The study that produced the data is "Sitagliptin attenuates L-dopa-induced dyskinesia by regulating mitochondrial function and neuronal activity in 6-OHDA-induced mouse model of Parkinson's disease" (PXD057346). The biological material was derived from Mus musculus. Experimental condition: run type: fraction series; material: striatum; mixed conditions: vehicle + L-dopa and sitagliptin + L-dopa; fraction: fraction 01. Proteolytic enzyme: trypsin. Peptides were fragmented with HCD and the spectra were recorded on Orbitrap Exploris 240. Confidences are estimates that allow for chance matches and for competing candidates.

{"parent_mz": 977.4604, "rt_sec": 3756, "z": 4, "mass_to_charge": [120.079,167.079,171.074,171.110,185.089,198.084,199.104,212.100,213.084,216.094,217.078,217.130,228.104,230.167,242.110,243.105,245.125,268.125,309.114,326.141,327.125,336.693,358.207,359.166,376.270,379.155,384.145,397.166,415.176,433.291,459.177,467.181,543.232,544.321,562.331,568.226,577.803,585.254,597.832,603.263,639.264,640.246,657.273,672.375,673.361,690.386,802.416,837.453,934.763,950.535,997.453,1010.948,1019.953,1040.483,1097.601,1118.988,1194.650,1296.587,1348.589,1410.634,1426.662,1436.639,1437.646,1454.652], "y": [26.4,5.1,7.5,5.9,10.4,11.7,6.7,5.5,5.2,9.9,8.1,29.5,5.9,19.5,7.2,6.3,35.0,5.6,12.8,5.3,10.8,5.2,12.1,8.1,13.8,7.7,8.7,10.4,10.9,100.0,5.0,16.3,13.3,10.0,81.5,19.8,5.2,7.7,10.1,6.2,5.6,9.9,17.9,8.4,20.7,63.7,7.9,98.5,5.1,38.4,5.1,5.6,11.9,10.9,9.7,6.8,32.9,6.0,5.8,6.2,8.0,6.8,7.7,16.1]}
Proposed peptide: QSQGTTPDTTPARTPTEEGTPTSEQNPFLFQEGK(+229.16) - fairly confident, 90%
Formula: C164[13C]4H261N44[15N]O62
Calculated monoisotopic mass: 3905.8758 Da
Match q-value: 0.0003
Protein match: Ankyrin-2 (Ank2, Q8C8R3)
Protein positions: 3031-3064
Precursor neutral mass: 3905.812 Da
Matched peaks: y1 +K(+229.16) 376.27, y2 +G 433.29, y3 +E 562.33, y4 +Q 690.39, y5 +F 837.45, y6 +L 950.54, y7 +F 1097.60, y8 +P 1194.65, y8++ 597.83, b2 +QS 216.09, b6 603.26, y3-H2O 544.32, y4-H2O 672.38, y4-NH3 673.36, y4-H2O++ 336.69, b2-H2O 198.08, b3-H2O 326.14, b3-NH3 327.13, b4-NH3 384.15, b6-H2O 585.25, b20-H2O++ 1019.95, b26-NH3++ 1348.59, TP-CO internal 171.11, PD-CO internal 185.09, TP internal 199.10, NP internal 212.10, PD internal 213.08, DT internal 217.08, PF-CO internal 217.13, QN internal 243.11, PF internal 245.13, PFL internal 358.21, NPF internal 359.17, TTPD internal 415.18, SEQN internal 459.18, PTSEQ internal 543.23, PTSEQN internal 657.27, imm. F 120.08, intact tag 230.17